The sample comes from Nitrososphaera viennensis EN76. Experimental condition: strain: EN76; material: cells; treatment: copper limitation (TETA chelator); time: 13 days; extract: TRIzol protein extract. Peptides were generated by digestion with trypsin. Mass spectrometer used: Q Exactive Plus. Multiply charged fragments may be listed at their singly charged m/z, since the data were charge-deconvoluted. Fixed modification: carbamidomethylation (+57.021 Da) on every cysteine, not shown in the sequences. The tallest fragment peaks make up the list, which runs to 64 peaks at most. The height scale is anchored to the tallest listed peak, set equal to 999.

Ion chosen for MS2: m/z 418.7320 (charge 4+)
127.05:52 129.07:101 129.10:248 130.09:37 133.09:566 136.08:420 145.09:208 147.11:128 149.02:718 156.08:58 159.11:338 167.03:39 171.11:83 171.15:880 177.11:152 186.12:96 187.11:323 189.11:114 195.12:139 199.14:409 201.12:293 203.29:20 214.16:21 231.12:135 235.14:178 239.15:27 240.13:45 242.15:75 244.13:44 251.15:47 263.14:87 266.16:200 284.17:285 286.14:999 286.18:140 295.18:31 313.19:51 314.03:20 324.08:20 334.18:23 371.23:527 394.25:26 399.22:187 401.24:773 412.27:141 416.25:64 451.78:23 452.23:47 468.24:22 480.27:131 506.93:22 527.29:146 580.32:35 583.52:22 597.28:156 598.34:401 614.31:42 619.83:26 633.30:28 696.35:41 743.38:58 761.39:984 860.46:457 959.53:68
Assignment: LGDIQSVVVYADKHK
Posterior probability: 99%
Precursor mass error: -0.2 ppm
Matched intensity: 47%
Bonds covered: 11 of 14
Protein: Putative inosine-5'-monophosphate dehydrogenase (NVIE_023640, A0A060HJ75)
Position in protein: 266-280
Measured neutral mass: 1670.899 Da
Marked peaks: y1-H2O+ 129.10, y1-NH3+ 130.09, Y immonium 136.08, y1+ 147.11, b2+ 171.11, y2-H2O+ 266.16, y2+ 284.17, b3+ 286.14, int SVV 286.18, int VYA 334.18, a4+ 371.23, b4+ 399.22, y3+ 412.27, int ADKH 452.23, y8++ 480.27, y5-H2O+ 580.32, b6-NH3+ 597.28, y5+ 598.34, b6+ 614.31, y6-H2O+ 743.38, y6+ 761.39, y7+ 860.46, y8+ 959.53